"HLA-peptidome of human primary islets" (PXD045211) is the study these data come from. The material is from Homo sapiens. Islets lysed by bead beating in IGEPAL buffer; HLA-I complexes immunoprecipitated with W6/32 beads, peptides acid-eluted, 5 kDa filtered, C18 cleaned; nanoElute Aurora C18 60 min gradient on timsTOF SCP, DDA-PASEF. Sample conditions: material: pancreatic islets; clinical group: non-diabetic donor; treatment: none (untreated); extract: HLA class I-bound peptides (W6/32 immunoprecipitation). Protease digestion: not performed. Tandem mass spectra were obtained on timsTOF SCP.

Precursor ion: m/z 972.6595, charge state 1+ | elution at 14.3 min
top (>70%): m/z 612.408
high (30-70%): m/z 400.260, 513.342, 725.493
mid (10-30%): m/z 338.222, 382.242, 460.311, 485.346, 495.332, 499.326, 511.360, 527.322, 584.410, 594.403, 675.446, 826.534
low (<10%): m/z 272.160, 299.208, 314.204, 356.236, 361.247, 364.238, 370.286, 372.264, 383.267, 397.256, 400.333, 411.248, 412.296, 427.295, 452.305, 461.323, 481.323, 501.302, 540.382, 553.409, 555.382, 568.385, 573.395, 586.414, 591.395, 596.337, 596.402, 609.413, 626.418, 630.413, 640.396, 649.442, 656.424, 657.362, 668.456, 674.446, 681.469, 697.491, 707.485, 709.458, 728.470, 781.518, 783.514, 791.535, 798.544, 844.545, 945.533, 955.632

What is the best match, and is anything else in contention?
LGKTIVITK
Match probability: 0.99

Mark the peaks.
299.208  b3
314.204  int(TIV)
361.247  y3
372.264  a4
382.242  b4-H2O
400.260  b4
427.295  int(TIVI)
460.311  y4
485.346  a5
495.332  b5-H2O
513.342  b5
555.382  y5-H2O
573.395  y5
584.410  a6
594.403  b6-H2O
612.408  b6
656.424  y6-H2O
674.446  y6
697.491  a7
707.485  b7-H2O
725.493  b7
798.544  a8
826.534  b8
955.632  parent-NH3

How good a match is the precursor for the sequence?
Taking 972.6452 as the calculated m/z, the error equals +14.7 ppm.